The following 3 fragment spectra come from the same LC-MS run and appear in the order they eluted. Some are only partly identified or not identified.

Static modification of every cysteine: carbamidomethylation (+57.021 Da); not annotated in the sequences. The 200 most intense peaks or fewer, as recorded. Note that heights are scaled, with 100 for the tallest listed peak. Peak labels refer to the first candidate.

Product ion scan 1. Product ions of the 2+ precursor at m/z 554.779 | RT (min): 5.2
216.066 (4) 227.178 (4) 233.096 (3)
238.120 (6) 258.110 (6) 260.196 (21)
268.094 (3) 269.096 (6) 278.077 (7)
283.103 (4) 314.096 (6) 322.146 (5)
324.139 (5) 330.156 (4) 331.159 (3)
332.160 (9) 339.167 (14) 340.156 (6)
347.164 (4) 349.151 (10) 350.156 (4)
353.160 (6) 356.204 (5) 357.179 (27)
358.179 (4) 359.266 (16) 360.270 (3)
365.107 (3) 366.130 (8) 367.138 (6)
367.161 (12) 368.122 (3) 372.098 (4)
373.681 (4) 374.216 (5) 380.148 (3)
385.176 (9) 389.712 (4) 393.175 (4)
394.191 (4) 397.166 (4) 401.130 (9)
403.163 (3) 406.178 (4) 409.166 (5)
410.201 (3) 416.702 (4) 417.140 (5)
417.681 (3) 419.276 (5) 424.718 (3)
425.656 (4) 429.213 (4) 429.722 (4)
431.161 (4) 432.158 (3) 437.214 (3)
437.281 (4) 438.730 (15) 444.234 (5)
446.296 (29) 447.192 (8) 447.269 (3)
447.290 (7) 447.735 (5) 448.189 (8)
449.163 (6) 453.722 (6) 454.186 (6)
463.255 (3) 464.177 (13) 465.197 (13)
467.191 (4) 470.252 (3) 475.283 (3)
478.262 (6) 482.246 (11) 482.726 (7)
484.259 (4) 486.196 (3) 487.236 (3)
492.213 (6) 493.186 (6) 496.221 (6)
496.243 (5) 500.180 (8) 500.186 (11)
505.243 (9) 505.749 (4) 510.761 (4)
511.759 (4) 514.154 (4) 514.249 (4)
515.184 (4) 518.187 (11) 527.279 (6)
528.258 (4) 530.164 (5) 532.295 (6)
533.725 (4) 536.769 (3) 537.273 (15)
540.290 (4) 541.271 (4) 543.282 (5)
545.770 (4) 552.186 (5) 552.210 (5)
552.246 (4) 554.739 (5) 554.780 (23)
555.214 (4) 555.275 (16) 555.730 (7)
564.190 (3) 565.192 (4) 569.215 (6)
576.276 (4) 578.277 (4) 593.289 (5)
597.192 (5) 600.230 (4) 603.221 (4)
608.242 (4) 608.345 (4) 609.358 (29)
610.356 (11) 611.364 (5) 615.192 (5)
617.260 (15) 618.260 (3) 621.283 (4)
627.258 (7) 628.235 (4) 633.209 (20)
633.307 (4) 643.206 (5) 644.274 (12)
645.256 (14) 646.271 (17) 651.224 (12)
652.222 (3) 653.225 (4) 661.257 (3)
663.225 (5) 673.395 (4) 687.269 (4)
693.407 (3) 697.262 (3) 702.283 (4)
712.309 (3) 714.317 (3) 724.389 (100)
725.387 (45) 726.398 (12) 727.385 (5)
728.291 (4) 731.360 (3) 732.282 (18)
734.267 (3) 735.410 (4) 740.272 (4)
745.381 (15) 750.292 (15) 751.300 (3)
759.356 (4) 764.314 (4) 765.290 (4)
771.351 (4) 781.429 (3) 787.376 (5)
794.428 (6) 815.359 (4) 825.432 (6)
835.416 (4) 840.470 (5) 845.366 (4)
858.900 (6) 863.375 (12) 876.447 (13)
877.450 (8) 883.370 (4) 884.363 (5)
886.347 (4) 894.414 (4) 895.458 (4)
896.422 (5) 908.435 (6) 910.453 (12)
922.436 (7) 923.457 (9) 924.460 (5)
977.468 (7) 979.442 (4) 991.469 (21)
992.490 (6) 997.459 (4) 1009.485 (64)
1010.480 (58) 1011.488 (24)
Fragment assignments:
m/z 260.196: y2
m/z 357.179: a4
m/z 358.179: a4 13C
m/z 359.266: y3
m/z 360.270: y3 13C
m/z 366.130: int(DYS)
m/z 367.161: b4-H2O
m/z 380.148: int(TDY)
m/z 385.176: b4
m/z 401.130: int(DS(-18.01)TD)
m/z 438.730: y8-H2O^2
m/z 446.296: y4
m/z 447.735: y8^2
m/z 449.163: int(S(-18.01)TDY)
m/z 463.255: int(YSVL)
m/z 465.197: int(DYSV)
m/z 496.243: y9-H2O^2
m/z 505.243: y9^2
m/z 505.749: y9^2 13C
m/z 545.770: precursor-H2O^2
m/z 554.780: precursor^2
m/z 609.358: y5
m/z 610.356: y5 13C
m/z 611.364: y5 13C2
m/z 645.256: b6-H2O
m/z 724.389: y6
m/z 725.387: y6 13C
m/z 732.282: b7-H2O
m/z 750.292: b7
m/z 751.300: b7 13C
m/z 825.432: y7
m/z 876.447: y8-H2O
m/z 877.450: y8-H2O 13C
m/z 991.469: y9-H2O
m/z 1009.485: y9
m/z 1010.480: y9 13C
m/z 1011.488: y9 13C2
Best hit: VDS(-18.01)TDYSVLK
Est. probability: 75%
Competing matches: VD(-18.01)STDYSVLK (confidence 5%); VDST(-18.01)DYSVLK (confidence 5%)
Localization is not certain.

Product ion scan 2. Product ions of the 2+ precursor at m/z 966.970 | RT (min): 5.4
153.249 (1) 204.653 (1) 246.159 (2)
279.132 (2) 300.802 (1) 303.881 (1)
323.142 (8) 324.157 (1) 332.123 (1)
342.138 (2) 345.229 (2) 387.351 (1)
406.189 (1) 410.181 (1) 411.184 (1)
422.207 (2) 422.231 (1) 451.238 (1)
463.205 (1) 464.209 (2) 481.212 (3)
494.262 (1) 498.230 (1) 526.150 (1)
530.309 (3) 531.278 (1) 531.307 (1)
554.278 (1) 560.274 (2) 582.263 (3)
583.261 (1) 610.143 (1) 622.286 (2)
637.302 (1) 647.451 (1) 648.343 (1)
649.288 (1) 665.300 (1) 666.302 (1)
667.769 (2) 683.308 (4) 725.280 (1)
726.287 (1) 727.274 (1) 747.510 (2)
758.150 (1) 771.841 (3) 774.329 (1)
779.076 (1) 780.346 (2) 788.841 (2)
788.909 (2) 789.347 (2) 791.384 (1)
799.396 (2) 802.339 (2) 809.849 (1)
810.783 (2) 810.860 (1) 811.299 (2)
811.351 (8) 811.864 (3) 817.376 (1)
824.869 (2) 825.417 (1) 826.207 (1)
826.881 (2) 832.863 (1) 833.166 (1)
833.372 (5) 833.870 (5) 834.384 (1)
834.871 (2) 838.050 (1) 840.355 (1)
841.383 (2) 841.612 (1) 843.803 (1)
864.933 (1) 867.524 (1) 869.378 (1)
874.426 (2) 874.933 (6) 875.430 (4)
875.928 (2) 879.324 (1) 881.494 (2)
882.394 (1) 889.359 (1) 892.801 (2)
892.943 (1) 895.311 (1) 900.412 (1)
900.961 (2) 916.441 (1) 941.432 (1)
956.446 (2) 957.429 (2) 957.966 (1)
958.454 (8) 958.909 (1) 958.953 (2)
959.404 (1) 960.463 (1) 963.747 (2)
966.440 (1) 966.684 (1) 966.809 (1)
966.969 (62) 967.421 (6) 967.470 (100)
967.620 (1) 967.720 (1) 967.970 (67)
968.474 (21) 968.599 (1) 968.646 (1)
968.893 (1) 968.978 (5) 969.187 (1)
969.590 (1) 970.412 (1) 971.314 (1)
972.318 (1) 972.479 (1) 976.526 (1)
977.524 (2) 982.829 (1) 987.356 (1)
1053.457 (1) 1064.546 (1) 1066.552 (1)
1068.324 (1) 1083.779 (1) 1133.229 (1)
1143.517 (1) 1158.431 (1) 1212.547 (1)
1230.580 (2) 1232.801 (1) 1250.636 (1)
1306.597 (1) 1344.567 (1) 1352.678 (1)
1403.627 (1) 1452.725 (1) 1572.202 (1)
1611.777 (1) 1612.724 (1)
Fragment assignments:
m/z 246.159: y2
m/z 323.142: b3
m/z 345.229: y3
m/z 410.181: b4
m/z 463.205: b5-H2O
m/z 481.212: b5
m/z 498.230: b10-H2O^2
m/z 530.309: y6
m/z 582.263: b6
m/z 583.261: b6 13C
m/z 665.300: b7-H2O
m/z 683.308: b7
m/z 869.378: b8
m/z 874.426: y17^2
m/z 957.966: precursor-H2O^2
m/z 958.454: precursor-NH3^2
m/z 958.953: precursor-NH3^2 13C
m/z 966.969: precursor^2
m/z 967.470: precursor^2 13C
m/z 967.970: precursor^2 13C2
m/z 968.474: precursor^2 13C3
m/z 977.524: y10
m/z 1064.546: y11
m/z 1250.636: y12
m/z 1403.627: b13
m/z 1452.725: y14
Best hit: NAHSATTWSGQYVGGAVAR
Est. probability: 75%
Competing matches: none in contention

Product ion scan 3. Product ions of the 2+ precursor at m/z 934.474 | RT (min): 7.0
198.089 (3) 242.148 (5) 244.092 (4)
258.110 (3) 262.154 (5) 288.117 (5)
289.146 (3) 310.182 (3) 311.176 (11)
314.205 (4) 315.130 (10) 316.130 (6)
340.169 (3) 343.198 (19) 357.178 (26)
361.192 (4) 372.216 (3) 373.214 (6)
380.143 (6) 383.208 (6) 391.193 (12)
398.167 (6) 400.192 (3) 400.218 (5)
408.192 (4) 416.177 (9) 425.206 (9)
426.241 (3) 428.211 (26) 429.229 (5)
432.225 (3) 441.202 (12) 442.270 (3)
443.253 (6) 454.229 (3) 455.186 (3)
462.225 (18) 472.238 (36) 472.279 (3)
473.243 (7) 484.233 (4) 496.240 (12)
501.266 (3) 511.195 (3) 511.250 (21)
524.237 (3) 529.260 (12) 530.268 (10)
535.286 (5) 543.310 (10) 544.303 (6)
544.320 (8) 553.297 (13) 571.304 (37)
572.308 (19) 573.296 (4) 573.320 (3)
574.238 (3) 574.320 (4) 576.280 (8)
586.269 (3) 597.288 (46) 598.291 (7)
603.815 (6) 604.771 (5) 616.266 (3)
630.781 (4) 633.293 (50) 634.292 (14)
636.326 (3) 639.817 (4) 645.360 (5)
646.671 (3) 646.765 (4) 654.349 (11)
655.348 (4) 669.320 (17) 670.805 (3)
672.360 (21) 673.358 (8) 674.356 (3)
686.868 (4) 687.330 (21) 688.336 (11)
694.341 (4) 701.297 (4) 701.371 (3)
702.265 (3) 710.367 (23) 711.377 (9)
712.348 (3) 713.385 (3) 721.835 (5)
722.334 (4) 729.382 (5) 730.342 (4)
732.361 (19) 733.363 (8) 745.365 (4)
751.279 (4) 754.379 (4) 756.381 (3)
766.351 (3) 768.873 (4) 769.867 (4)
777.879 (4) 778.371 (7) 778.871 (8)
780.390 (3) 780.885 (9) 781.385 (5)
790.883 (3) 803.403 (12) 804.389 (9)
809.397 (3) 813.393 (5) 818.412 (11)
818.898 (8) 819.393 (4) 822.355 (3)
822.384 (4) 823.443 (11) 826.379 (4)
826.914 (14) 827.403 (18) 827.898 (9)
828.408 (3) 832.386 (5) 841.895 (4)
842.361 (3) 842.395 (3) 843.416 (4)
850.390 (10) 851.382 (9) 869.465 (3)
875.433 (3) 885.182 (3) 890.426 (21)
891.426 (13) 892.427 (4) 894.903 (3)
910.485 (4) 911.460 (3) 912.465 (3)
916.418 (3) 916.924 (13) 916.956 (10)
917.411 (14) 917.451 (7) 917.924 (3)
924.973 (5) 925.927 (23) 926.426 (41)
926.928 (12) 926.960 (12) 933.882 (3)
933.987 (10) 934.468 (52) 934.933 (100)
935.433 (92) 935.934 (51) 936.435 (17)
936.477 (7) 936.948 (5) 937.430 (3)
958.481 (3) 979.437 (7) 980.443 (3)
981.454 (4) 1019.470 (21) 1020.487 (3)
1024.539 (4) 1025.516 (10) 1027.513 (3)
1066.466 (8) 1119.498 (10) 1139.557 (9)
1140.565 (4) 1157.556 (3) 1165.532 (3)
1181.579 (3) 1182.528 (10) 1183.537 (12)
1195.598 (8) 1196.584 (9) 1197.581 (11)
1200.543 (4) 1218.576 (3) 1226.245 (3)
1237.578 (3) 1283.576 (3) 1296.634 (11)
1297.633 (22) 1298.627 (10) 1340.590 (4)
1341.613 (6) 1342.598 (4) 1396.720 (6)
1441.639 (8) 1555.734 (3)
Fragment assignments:
m/z 288.117: int(TAD)
m/z 310.182: y2
m/z 314.205: int(SII)
m/z 343.198: b3
m/z 357.178: int(QEV)
m/z 425.206: y3
m/z 454.229: b4-H2O
m/z 472.238: b4
m/z 473.243: b4 13C
m/z 496.240: y4
m/z 543.310: a5
m/z 553.297: b5-H2O
m/z 571.304: b5
m/z 572.308: b5 13C
m/z 597.288: y5
m/z 598.291: y5 13C
m/z 654.349: b6-H2O
m/z 655.348: b6-H2O 13C
m/z 672.360: b6
m/z 673.358: b6 13C
m/z 674.356: b6 13C2
m/z 710.367: y6
m/z 712.348: b7-NH3
m/z 729.382: b7
m/z 754.379: y14-H2O^2
m/z 818.412: y15-H2O^2
m/z 818.898: y15-NH3^2
m/z 819.393: y15-NH3^2 13C
m/z 823.443: y7
m/z 826.379: b8-NH3
m/z 827.403: y15^2
m/z 827.898: y15^2 13C
m/z 843.416: b8
m/z 875.433: y16-NH3^2
m/z 910.485: y8
m/z 934.468: precursor^2
m/z 1025.516: y9
m/z 1139.557: y10
m/z 1140.565: y10 13C
m/z 1196.584: y11
m/z 1197.581: y11 13C
m/z 1297.633: y12
m/z 1298.627: y12 13C
m/z 1396.720: y13
Best hit: TLQEVTGNN(+0.98)SIITADYK
Est. probability: 85%
Competing matches: TLQEVTGN(+0.98)NSIITADYK (confidence 10%)
Localization is not certain.
Bonds covered: 14 of 16

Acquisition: Organism: Acetivibrio thermocellus DSM 2360. Recorded for this sample: strain: DSM 2360; material: secretome; medium: MTC medium with cellobiose. Digestion was done with trypsin. Spectra from timsTOF HT.